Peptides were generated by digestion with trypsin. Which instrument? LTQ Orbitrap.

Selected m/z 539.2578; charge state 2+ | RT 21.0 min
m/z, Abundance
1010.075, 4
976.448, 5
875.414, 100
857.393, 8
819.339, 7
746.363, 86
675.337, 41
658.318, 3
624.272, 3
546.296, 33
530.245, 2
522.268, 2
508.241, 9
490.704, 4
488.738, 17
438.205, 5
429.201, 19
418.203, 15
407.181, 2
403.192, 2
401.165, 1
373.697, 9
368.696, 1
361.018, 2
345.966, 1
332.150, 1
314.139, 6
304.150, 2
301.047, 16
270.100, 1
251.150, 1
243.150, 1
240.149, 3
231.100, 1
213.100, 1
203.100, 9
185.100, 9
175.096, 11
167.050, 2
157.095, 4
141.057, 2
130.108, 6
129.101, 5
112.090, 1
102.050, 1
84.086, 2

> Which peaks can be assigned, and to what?
418.203	y3 +NER
546.296	y4 +K
675.337	y5 +E
746.363	y6 +A
373.697	y6++
875.414	y7 +E
438.205	y7++
976.448	y8 +T
488.738	y8++
203.100	b2 +TT
332.150	b3 +E
658.318	y5-NH3
857.393	y7-H2O
429.201	y7-H2O++
314.139	b3-H2O
304.150	a3
530.245	precursor-H2O++

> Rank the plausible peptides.
TTEAEKNER
Probability: 99%

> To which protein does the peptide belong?
Moesin (MSN, P26038), residues 509 to 517.